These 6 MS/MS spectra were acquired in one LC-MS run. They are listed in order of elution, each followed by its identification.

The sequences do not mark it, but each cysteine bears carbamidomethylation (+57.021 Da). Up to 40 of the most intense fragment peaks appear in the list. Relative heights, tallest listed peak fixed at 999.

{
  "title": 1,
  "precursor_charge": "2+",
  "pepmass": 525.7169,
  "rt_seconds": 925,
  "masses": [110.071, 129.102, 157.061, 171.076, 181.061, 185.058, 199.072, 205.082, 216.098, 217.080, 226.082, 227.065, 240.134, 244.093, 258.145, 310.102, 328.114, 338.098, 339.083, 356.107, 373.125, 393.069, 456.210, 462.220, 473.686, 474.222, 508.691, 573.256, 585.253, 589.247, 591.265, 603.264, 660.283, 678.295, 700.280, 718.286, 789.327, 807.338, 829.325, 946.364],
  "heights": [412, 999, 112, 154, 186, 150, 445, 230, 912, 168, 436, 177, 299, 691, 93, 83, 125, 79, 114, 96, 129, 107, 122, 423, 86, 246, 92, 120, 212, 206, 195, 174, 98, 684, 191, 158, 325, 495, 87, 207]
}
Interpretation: NEESEKEDA (prob. 0.99)
Bonds covered: 5 of 8
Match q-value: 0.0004
Labelled peaks:
- 199.072: internal ES-H2O
- 205.082: y2
- 216.098: a2
- 217.080: internal ES
- 226.082: b2-H2O
- 227.065: b2-NH3
- 240.134: internal EK-H2O
- 244.093: b2
- 258.145: internal EK
- 356.107: b3-NH3
- 462.220: y4
- 474.222: internal ESEK
- 573.256: y5-H2O
- 591.265: y5
- 660.283: y6-H2O
- 678.295: y6
- 700.280: b6-NH3
- 789.327: y7-H2O
- 807.338: y7
- 829.325: b7-NH3

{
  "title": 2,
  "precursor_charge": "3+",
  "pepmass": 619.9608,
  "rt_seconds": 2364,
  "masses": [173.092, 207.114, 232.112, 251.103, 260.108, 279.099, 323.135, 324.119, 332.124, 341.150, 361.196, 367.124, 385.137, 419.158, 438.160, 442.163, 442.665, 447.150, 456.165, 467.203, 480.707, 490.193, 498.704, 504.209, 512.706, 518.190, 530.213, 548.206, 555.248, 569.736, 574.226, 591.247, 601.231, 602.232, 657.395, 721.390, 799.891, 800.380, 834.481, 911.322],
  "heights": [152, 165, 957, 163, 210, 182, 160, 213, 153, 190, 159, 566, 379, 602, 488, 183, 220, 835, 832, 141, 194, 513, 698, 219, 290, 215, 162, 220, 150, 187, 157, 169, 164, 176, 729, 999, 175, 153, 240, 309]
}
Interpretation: CVDDHM(ox)HLIPTM(ox)TKK (prob. 0.90)
Bonds covered: 4 of 14
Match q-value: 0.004
Labelled peaks:
- 232.112: a2
- 260.108: b2
- 361.196: y6²⁺
- 447.150: b7-H2O²⁺
- 456.165: b7²⁺
- 512.706: b8²⁺
- 657.395: y6-CH4SO
- 721.390: y6
- 799.891: y13²⁺
- 834.481: y7
- 911.322: b7

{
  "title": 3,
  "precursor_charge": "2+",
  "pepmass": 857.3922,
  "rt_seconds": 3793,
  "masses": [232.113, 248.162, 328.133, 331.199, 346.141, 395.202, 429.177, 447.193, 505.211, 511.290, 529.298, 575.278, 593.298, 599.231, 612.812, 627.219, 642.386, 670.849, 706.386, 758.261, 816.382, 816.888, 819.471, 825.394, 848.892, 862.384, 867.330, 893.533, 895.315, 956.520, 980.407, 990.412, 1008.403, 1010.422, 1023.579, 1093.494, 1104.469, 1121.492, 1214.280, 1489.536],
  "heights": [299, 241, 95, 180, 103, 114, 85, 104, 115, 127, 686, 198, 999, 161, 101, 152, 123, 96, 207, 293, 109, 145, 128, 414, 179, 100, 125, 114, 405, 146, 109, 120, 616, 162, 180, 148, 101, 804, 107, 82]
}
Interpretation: CVDDHMHLIPTM(ox)TK (prob. 0.99)
Bonds covered: 8 of 13
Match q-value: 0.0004
Labelled peaks:
- 232.113: a2
- 248.162: y2
- 328.133: internal PTM(ox)-H2O
- 331.199: y3-CH4SO
- 346.141: internal PTM(ox)
- 395.202: y3
- 447.193: internal PTM(ox)T
- 529.298: y5-CH4SO
- 575.278: y5-H2O
- 593.298: y5
- 612.812: y10²⁺
- 627.219: b5
- 642.386: y6-CH4SO
- 706.386: y6
- 758.261: b6
- 819.471: y7
- 825.394: precursor-CH4SO²⁺
- 848.892: precursor-NH3²⁺
- 867.330: a7
- 895.315: b7
- 956.520: y8
- 980.407: a8
- 1008.403: b8
- 1093.494: a9
- 1121.492: b9

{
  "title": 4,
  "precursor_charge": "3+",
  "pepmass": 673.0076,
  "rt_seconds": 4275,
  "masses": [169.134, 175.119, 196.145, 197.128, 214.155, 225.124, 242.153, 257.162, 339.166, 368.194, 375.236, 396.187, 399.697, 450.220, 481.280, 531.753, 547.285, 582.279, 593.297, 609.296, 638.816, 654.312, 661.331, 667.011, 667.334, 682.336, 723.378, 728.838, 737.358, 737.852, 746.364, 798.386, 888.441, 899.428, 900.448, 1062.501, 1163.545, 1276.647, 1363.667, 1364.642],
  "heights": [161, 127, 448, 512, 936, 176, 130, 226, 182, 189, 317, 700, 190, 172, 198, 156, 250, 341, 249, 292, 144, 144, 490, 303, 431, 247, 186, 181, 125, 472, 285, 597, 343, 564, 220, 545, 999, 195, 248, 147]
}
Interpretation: QIGGGIQSITYTHNGDISR (prob. 0.99)
Bonds covered: 12 of 18
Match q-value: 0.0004
Labelled peaks:
- 175.119: y1
- 214.155: a2
- 225.124: b2-NH3
- 242.153: b2
- 339.166: b4-NH3
- 375.236: y3
- 396.187: b5-NH3
- 399.697: y7²⁺
- 450.220: y8²⁺
- 531.753: y9²⁺
- 547.285: y5
- 582.279: y10²⁺
- 638.816: y11²⁺
- 661.331: y6
- 667.011: precursor-H2O³⁺
- 667.334: precursor-NH3³⁺
- 682.336: y12²⁺
- 723.378: b8-H2O
- 737.358: y13-H2O²⁺
- 737.852: y13-NH3²⁺
- 746.364: y13²⁺
- 798.386: y7
- 888.441: y17²⁺
- 899.428: y8
- 1062.501: y9
- 1163.545: y10
- 1276.647: y11
- 1363.667: y12

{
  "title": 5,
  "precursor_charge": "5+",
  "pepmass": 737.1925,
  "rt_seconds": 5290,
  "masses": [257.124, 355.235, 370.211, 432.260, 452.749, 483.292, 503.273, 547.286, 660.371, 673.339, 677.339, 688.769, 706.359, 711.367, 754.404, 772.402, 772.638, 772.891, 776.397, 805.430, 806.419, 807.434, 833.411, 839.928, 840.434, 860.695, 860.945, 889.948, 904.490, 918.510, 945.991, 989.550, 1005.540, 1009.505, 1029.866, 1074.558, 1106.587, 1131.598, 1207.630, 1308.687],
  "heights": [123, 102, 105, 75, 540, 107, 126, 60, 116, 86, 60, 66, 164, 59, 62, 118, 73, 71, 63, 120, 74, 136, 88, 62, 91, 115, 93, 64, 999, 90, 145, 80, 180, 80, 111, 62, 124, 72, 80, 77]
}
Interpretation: ILQQIPDHPKHFSIHPDTGVITTTTPFLDREK (prob. 0.90)
Bonds covered: 13 of 31
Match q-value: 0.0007
Labelled peaks:
- 257.124: internal QQ
- 355.235: b3
- 370.211: internal LQQ
- 432.260: y3
- 452.749: y7²⁺
- 483.292: b4
- 503.273: y8²⁺
- 547.286: y4
- 660.371: y5
- 754.404: b20³⁺
- 807.434: y6
- 904.490: y7
- 945.991: y17²⁺
- 1005.540: y8
- 1106.587: y9
- 1207.630: y10
- 1308.687: y11

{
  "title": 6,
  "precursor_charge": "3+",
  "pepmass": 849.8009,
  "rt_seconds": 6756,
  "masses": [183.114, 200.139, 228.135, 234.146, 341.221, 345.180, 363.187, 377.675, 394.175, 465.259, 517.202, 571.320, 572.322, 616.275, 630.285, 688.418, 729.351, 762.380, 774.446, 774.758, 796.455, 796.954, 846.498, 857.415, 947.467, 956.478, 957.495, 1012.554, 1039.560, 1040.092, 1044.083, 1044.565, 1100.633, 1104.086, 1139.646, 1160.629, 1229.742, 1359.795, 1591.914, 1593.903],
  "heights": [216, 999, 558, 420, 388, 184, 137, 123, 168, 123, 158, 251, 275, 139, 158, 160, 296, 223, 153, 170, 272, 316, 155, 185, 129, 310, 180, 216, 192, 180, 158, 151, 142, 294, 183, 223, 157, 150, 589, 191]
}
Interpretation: NLLESYHVPELIKDAHLLVESK (prob. 0.90)
Bonds covered: 9 of 21
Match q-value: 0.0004
Labelled peaks:
- 200.139: a2
- 228.135: b2
- 234.146: y2
- 341.221: b3
- 345.180: y3-H2O
- 363.187: y3
- 517.202: internal ESYH
- 688.418: y6
- 796.455: y14²⁺
- 796.954: y14²⁺+i
- 857.415: b7
- 956.478: b8
- 1039.560: y18²⁺
- 1104.086: y19²⁺
- 1139.646: y10
- 1160.629: y20²⁺
- 1591.914: y14

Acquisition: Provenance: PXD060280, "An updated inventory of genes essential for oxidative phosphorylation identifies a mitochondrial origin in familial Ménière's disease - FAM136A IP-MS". Biological source: Homo sapiens. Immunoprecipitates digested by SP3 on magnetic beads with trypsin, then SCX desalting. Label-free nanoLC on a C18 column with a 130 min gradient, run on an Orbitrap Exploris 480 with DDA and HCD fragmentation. Digestion enzyme: trypsin. Which instrument and fragmentation? Orbitrap Exploris 480 and HCD.